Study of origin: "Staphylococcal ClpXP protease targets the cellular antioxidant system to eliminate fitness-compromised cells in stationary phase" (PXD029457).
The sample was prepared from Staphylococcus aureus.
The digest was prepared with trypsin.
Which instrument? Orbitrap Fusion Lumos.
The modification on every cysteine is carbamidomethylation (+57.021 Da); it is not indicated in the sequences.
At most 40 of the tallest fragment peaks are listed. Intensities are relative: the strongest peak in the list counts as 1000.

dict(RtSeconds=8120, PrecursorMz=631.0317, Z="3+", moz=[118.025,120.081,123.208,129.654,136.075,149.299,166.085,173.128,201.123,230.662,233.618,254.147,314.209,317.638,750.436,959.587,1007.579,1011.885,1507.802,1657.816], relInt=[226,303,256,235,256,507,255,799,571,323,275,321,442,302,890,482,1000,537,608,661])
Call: SLLISAEAVGTVVLDYLK, 60%
Fragment ions: [(136.075, "imm Y"), (173.128, "a2"), (201.123, "b2"), (314.209, "b3"), (750.436, "y6"), (1007.579, "y9")]